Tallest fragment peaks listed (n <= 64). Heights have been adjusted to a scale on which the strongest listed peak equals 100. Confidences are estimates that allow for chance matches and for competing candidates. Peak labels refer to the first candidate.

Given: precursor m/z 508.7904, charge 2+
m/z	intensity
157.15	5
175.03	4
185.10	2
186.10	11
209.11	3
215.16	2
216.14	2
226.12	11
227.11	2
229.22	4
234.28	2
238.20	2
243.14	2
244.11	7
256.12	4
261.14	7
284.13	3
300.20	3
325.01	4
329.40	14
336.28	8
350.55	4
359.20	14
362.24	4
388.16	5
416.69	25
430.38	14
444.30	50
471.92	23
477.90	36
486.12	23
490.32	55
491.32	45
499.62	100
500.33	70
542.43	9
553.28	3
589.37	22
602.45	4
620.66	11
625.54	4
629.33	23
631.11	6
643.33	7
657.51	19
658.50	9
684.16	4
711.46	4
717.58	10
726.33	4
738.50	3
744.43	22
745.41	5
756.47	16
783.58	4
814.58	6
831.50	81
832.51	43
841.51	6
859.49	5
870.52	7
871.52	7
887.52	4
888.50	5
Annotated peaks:
y2 234.28
y3 362.24
y4 490.32
y5 589.37
y6 717.58
y6++ 359.20
y7 832.51
y7++ 416.69
b2 185.10
b3 300.20
b7 783.58
b8 870.52
y2-H2O 216.14
y7-H2O 814.58
a2 157.15
prec-H2O++ 499.62
Assignment: AIDKVQQSK
Match probability: 0.99
PTMs: none; Molecular formula: C43H77N13O15; Mass error: +0.0 ppm; Species: Staphylococcus aureus; Neutral mass: 1015.566 Da; Order not fixed by the main ion series: A1-I2

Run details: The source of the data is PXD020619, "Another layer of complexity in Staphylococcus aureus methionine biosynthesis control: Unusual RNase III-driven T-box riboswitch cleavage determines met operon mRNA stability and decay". The biological material was derived from Staphylococcus aureus subsp. aureus str. Newman. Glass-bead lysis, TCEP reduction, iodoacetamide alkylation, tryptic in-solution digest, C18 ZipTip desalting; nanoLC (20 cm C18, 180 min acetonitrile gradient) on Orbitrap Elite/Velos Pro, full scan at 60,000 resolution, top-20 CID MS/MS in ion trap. Experimental condition: strain: Newman; material: cells; medium: chemically defined medium without methionine; treatment: methionine addition after methionine deprivation; dose: 10 mM methionine. Digestion was done with trypsin. Low-resolution MS/MS; allow 0.5 m/z on fragment masses.